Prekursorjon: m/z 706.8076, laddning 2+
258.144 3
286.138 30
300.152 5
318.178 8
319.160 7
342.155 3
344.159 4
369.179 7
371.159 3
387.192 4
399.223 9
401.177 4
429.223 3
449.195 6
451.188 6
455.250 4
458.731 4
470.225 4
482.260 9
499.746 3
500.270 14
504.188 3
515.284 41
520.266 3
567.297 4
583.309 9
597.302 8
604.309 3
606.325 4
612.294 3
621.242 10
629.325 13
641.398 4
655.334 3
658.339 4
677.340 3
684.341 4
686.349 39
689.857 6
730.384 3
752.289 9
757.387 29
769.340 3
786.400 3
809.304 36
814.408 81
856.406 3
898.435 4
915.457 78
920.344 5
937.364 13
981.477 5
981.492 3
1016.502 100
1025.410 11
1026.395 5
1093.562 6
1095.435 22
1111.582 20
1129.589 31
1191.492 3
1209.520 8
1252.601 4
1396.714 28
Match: GFIASQGMGN(+0.98)GC(+57.02)GR 80%
Fragment ions: 449.20 -> y4+; 621.24 -> y6+; 752.29 -> y7+; 809.30 -> y8+; 937.36 -> y9+; 1095.44 -> y11+; 318.18 -> b3+; 604.31 -> b6+; 920.34 -> y9-NH3+; 504.19 -> y10-NH3++; 1191.49 -> y12-NH3+

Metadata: This one is from Homo sapiens. Proteolysis was carried out with trypsin. The mass spectrometer was timsTOF Pro. Charge deconvolution was applied to those fragments whose charge was readable.